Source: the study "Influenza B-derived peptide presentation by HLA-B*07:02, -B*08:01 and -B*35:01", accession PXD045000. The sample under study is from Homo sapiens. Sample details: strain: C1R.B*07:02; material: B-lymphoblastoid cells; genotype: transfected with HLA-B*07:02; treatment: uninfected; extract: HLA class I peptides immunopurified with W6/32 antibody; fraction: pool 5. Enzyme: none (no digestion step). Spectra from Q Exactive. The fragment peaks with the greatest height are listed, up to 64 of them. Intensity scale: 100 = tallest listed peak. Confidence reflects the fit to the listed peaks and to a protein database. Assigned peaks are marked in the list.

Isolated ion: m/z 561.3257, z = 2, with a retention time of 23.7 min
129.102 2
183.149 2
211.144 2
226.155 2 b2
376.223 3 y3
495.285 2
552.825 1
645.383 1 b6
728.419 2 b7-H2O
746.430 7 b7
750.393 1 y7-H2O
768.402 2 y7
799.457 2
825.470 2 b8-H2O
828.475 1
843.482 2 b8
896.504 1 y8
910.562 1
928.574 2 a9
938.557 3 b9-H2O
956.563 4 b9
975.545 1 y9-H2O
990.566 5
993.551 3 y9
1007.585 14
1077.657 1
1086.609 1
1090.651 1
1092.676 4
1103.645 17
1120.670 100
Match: KPKPGHTPIF (prob. 99%)
Monoisotopic mass: 1120.6393 Da; Precursor mass error: -2.2 ppm; Matched intensity: 19%; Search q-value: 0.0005; Source protein: Nuclear factor of activated T-cells, cytoplasmic 3 (NFATC3, Q12968); Location: 403-412; Species: Homo sapiens; Precursor neutral mass: 1120.637 Da; Residues whose order the peaks leave open: P4-H6